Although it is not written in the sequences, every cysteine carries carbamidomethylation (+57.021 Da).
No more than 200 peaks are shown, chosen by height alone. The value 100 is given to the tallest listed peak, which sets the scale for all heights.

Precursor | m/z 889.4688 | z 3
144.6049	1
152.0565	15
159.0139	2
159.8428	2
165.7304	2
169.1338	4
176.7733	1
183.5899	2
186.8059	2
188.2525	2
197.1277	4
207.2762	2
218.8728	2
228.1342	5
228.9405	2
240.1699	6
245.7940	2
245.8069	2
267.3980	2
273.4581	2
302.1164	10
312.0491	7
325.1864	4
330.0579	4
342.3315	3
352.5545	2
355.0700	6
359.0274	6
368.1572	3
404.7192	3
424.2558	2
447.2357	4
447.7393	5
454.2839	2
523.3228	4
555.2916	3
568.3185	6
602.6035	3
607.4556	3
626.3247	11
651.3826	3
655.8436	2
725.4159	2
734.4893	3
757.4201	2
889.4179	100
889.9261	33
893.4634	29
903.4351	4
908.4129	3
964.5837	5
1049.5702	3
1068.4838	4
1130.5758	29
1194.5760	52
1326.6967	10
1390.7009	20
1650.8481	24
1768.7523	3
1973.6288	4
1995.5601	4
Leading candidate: AVQGGAAAPVVGAVQPVPGM(+15.99)PPMPQAPR (prob. 0.90)
Mods: oxidation on M20
Formula: C117H192N34O33S2
Matched intensity: 39%
Bond coverage: 7 of 27
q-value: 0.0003
Taxon: Mus musculus
Order not shown by the fragments: A1-A7, P9-A13, V14-Q15, P16-V17, P18-M20, P21-M23, P24-R28
Peaks accounted for: 228.13 -> int. VGA, 302.12 -> int. PGM(+15.99), 325.19 -> int. VQP, 424.26 -> int. VQPV, 447.24 -> y8 2+, 523.32 -> int. PVVGAV, 555.29 -> b7, 568.32 -> y5, 626.32 -> b8, 893.46 -> y8, 1049.57 -> b13, 1130.58 -> y11-CH4SO, 1194.58 -> y11, 1326.70 -> y13-CH4SO, 1390.70 -> y13

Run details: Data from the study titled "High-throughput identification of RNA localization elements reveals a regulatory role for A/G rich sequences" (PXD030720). Derived from Mus musculus. Experimental condition: material: RNA pull-down eluate from differentiated neuronal cell lysate; extract: desthiobiotinylated RNA affinity purification. Digestion enzyme: trypsin. Measured on Q Exactive HF. Processing: isotope clusters collapsed and converted to charge 1; other peaks left as measured.